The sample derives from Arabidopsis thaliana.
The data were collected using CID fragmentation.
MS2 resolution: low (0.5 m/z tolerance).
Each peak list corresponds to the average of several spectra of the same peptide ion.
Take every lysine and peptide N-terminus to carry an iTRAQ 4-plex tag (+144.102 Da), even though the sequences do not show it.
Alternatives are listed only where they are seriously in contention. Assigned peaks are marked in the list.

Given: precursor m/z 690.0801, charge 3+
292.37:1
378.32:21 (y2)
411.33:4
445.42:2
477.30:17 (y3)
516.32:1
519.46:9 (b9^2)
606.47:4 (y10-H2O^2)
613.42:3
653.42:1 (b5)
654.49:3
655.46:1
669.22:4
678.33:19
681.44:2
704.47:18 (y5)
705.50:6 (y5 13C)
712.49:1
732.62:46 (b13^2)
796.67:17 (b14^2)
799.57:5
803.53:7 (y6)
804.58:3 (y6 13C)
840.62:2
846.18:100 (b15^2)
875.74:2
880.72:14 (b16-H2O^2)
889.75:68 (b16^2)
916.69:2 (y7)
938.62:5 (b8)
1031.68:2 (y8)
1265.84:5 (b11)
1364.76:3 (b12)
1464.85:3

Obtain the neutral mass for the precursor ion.
2067.218 Da, where the mass equals 3 times (m/z − 1.00728).

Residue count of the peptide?
It has 17 residues.

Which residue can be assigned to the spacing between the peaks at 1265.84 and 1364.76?
The spacing comes out at 98.92. That corresponds to valine (V), residue mass 99.07.

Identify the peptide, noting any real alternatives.
- VPTPNVSVVDLVVQVSK: 0.99

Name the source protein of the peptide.
Glyceraldehyde-3-phosphate dehydrogenase GAPA1, chloroplastic (GAPA1, P25856), residues 295 to 311 (not unique: other genes encoding it, 1).

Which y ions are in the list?
y2, y3, y5, y6, y7 and y8.

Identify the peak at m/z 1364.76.
What appears at m/z 1364.76 is b12, namely the first 12 residues (VPTPNVSVVDLV), charge 1+.